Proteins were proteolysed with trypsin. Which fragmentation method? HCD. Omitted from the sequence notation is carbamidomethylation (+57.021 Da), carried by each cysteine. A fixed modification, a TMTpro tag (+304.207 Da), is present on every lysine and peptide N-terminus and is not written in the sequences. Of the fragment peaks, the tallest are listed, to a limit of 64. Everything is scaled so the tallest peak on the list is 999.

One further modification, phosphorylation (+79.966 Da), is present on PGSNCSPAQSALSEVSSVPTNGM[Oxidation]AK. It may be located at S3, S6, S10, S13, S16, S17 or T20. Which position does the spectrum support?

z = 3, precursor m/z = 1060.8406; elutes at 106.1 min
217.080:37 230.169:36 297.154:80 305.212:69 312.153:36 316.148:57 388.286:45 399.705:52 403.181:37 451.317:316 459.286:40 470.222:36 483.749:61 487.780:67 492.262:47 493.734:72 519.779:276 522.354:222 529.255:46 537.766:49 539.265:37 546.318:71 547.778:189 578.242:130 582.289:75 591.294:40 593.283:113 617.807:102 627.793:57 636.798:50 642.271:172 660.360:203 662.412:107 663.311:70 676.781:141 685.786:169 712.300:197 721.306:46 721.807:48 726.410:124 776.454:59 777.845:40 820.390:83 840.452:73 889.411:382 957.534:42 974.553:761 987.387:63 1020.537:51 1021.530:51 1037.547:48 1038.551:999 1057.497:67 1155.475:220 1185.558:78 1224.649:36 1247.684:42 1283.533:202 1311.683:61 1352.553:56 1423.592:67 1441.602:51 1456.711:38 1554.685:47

The assignment to S6 agrees with b3 at 546.318, b4 at 660.360 and b5 at 820.390, while the assignment to S3 does not. Evidence: b6 at 987.387, b8 at 1155.475 and b9 at 1283.533. Fits S6. Does not fit S10. With the modification on S6 there is a fit to b6 at 987.387, b8 at 1155.475 and b9 at 1283.533; with it on S13 there is not. The site turns out to be S6: PGSNCS[Phospho]PAQSALSEVSSVPTNGM[Oxidation]AK.

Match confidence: 99%
Interpreted peaks:
* 1038.551 = y7
* 974.553 = y7-CH4SO
* 889.411 = b6-H3PO4
* 451.317 = y1
* 519.779 = y7²⁺
* 522.354 = y2
* 1155.475 = b8
* 660.360 = b4
* 1283.533 = b9
* 726.410 = y4
* 662.412 = y4-CH4SO
* 820.390 = b5
* 297.154 = int(PAQ)
* 1185.558 = b9-H3PO4
* 840.452 = y5
* 546.318 = b3
* 305.212 = tag ion
* 1423.592 = b11-H2O
* 487.780 = y7-CH4SO²⁺
* 1057.497 = b8-H3PO4
* 987.387 = b6
* 1311.683 = y10
* 776.454 = y5-CH4SO
* 316.148 = int(SEV)
* 1352.553 = b10-H2O
* 1441.602 = b11
* 1021.530 = y7-NH3
* 1020.537 = y7-H2O
* 1554.685 = b12
* 1247.684 = y10-CH4SO
* 459.286 = b2
* 1456.711 = b12-H3PO4
* 403.181 = int(SEVS)
* 217.080 = int(SE)
* 1224.649 = y9